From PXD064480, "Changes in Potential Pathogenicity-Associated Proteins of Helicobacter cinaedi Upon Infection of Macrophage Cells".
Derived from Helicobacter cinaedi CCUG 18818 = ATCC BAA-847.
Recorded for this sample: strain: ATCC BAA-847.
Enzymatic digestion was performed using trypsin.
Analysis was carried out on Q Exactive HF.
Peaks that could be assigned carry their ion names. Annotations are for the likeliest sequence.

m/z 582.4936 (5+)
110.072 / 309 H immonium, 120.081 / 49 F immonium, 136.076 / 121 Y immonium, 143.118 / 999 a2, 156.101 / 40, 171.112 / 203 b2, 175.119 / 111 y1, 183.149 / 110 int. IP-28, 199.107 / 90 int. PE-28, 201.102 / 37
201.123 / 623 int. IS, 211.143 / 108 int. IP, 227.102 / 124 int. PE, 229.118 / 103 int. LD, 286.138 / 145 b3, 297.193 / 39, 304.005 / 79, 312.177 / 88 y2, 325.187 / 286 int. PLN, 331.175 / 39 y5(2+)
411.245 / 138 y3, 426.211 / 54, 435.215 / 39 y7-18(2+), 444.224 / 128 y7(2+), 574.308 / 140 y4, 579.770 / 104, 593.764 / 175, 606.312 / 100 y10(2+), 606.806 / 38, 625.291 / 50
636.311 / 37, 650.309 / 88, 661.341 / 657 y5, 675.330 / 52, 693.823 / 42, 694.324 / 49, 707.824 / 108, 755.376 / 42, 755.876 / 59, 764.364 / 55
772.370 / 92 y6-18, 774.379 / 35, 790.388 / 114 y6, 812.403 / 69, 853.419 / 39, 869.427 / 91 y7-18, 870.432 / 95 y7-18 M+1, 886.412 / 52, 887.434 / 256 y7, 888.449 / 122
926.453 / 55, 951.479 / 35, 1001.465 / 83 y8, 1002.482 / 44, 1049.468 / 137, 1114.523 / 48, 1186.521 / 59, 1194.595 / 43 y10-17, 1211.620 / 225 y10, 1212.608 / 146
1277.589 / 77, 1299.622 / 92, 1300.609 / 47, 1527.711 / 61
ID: GLDISDVSHVFNYHIPLNPESYVHR
Conf.: 90%
PTMs: none
Molecular formula: C132H194N36O39
Theoretical neutral mass: 2907.4304 Da
Error: +0.4 ppm
Intensity explained: 72%
Cleavages seen: 11 of 24
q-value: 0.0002
Species: Helicobacter cinaedi